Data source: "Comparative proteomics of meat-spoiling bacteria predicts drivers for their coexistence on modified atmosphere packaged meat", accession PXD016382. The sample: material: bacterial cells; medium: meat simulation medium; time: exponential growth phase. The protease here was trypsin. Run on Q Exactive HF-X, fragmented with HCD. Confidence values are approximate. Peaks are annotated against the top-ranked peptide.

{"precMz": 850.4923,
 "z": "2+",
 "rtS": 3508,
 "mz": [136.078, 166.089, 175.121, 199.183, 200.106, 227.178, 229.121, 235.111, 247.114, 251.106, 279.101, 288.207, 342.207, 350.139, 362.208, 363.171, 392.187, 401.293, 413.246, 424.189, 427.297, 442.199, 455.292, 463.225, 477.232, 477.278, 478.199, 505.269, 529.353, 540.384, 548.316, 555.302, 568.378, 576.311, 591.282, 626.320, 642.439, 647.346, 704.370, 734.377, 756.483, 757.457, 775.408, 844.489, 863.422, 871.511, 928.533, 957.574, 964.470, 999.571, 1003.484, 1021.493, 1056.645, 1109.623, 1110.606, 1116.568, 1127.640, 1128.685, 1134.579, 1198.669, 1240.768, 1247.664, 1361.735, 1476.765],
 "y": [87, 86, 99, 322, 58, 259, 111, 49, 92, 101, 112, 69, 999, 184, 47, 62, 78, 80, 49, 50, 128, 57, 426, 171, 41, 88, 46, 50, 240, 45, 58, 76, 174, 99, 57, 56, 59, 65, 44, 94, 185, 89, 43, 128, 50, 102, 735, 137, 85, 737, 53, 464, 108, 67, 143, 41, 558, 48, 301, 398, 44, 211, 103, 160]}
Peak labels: 442.199 [b5-H2O] | 626.320 [b7-H2O] | 757.457 [y7] | 844.489 [y8] | 957.574 [y9] | 1056.645 [y10] | 1240.768 [y12]
Putative peptide: ETGATLAVLSPIEGITK (90%)
PTMs: none
Theoretical neutral mass: 1698.9404 Da
Precursor mass error: +17.4 ppm
Bond coverage: 5 of 16